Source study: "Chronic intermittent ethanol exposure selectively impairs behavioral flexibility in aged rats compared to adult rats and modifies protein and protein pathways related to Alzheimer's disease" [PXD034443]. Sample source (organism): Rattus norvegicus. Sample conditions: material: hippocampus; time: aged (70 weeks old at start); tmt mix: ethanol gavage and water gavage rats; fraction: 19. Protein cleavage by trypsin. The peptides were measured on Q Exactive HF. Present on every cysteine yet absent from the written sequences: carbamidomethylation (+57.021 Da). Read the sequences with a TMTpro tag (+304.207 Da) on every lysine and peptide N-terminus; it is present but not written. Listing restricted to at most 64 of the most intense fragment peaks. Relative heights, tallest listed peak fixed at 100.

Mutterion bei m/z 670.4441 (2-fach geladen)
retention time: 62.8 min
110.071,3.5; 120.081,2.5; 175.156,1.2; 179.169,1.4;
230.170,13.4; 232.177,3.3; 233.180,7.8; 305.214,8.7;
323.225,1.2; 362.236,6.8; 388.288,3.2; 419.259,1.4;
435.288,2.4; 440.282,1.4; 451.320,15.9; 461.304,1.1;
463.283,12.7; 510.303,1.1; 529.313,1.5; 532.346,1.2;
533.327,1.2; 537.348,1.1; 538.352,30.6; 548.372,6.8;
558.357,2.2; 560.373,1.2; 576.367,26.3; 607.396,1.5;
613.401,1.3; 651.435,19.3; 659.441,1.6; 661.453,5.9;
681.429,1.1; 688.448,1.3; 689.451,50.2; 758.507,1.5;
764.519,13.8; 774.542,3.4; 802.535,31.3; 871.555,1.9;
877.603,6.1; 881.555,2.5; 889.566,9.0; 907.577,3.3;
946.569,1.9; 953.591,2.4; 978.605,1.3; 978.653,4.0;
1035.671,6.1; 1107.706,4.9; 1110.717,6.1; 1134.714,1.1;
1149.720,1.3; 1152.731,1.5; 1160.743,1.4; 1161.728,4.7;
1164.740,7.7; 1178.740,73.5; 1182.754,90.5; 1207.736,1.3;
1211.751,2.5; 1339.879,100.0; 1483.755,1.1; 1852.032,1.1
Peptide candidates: {"GTLLISK": "99%"}
Modified residues: only the fixed ones; Calculated mass: 1338.8732 Da; Precursor mass error: +0.3 ppm; Explained intensity: 57%; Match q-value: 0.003; Cleavage: one end was not made by the enzyme; Order taken from the database: none
Identified fragments: whole tag (305.214); b1 (362.236); a2 (435.288); y1 (451.320); b2 (463.283); y2 (538.352); a3 (548.372); b3-H2O (558.357); b3 (576.367); y3 (651.435); a4 (661.453); b4 (689.451); y4 (764.519); a5 (774.542); b5 (802.535); b6-H2O (871.555); y5 (877.603); b6 (889.566); y6 (978.653); precursor (1339.879)